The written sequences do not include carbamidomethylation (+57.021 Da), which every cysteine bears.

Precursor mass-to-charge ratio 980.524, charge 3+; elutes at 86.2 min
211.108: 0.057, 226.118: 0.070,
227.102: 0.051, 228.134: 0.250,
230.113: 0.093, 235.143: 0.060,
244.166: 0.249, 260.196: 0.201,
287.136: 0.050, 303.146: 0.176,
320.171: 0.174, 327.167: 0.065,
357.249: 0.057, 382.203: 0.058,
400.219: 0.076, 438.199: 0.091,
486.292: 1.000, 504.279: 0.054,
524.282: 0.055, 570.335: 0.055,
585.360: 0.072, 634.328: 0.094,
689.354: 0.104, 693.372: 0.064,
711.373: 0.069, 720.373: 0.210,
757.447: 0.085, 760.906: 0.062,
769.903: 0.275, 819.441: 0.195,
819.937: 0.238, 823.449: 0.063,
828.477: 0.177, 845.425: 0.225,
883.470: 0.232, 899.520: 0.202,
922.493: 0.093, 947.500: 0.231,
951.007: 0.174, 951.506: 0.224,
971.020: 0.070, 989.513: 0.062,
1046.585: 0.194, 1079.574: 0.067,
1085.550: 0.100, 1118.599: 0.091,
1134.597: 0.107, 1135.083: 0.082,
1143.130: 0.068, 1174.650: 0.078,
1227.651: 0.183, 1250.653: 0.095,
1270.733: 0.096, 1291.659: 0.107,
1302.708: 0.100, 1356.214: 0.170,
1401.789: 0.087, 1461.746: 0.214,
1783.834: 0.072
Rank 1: YRPGEGGKPPIDTAVVQQFAATAVPELK [99%]
Intensity explained: 66% | Bond coverage: 15 of 27 | Protein match: Type III secretion apparatus lipoprotein, YscJ/HrcJ family (MXAN_2439, Q1D9L4) | Location: 159-186 | Protein's organism: Myxococcus xanthus | Neutral mass: 2938.550 Da
Peaks accounted for:
| m/z | ion |
|---|---|
| 260.20 | y2 |
| 486.29 | y4 |
| 585.36 | y5 |
| 757.45 | y7 |
| 828.48 | y8 |
| 899.52 | y9 |
| 1046.59 | y10 |
| 1174.65 | y11 |
| 1302.71 | y12 |
| 1401.79 | y13 |
| 951.01 | y18²⁺ |
| 320.17 | b2 |
| 845.43 | b8 |
| 634.33 | b12²⁺ |
| 720.37 | b14²⁺ |
| 769.90 | b15²⁺ |
| 819.44 | b16²⁺ |
| 883.47 | b17²⁺ |
| 947.50 | b18²⁺ |
| 1227.65 | b24²⁺ |
| 303.15 | b2-NH3 |
| 1134.60 | b11-H2O |
| 711.37 | b14-H2O²⁺ |
| 760.91 | b15-H2O²⁺ |
| 227.10 | int. PE |
| 228.13 | int. VQ |
| 819.94 | b16²⁺ isotope |
| 951.51 | y18²⁺ isotope |

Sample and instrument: Species of origin: Myxococcus xanthus DK 1622. The sample: strain: DK1622 derivative. The digest was prepared with trypsin. Spectra were acquired on Q Exactive.